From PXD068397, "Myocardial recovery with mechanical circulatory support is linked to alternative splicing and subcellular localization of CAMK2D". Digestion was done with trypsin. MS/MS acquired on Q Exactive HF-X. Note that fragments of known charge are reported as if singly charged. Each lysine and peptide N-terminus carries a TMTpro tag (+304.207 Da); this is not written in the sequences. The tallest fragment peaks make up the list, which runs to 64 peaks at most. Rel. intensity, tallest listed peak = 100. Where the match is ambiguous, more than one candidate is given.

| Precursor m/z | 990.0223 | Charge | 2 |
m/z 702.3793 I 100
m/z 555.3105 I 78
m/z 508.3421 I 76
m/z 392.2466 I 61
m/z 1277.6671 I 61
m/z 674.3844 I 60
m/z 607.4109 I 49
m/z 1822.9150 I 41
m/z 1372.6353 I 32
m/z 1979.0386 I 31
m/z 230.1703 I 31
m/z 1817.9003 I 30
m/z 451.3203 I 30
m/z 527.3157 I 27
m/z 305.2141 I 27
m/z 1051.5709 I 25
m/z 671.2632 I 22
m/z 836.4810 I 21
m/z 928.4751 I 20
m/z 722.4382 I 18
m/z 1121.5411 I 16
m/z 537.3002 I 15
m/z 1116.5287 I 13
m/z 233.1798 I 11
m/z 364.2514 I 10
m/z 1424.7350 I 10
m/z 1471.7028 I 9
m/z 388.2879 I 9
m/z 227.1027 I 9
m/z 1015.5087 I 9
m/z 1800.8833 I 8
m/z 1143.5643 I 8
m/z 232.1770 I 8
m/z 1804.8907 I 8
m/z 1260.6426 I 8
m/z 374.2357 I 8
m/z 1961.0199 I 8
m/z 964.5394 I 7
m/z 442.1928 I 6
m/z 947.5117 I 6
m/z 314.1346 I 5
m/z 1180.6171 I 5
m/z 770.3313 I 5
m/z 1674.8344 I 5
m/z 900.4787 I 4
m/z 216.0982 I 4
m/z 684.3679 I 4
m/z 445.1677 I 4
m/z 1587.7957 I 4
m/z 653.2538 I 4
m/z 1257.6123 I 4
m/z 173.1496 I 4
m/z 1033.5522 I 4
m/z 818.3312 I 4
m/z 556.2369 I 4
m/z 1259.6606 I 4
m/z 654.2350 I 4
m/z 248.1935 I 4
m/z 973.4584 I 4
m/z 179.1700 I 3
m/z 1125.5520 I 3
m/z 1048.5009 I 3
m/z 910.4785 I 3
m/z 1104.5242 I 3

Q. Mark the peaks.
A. 451.32 [y1 +K] | 508.34 [y2 +G] | 607.41 [y3 +V] | 722.44 [y4 +D] | 836.48 [y5 +N] | 964.54 [y6 +Q] | 1051.57 [y7 +S] | 1180.62 [y8 +E] | 1277.67 [y9 +P] | 1424.74 [y10 +F] | 1587.80 [y11 +Y] | 392.25 [b1 +S] | 555.31 [b2 +Y] | 702.38 [b3 +F] | 928.48 [b5 +PE] | 1015.51 [b6 +S] | 1143.56 [b7 +Q] | 1257.61 [b8 +N] | 1372.64 [b9 +D] | 1471.70 [b10 +V] | 947.51 [y6-NH3] | 1033.55 [y7-H2O] | 1259.66 [y9-H2O] | 1260.64 [y9-NH3] | 537.30 [b2-H2O] | 684.37 [b3-H2O] | 1125.55 [b7-H2O] | 364.25 [a1] | 527.32 [a2] | 674.38 [a3] | 900.48 [a5] | 1979.04 [precursor] | 216.10 [int SQ] | 227.10 [int PE] | 314.13 [int PES] | 442.19 [int PESQ] | 445.17 [int SQND] | 556.24 [int PESQN] | 671.26 [int PESQND] | 305.21 [whole tag]

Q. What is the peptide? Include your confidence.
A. SYFPESQNDVGK
Posterior probability: 99%
Next best: none found

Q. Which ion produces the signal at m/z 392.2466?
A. That's b1 at m/z 392.2466, in other words the first residue (S), charge 1+.

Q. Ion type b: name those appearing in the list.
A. b1, b2, b3, b5, b6, b7, b8, b9 and b10.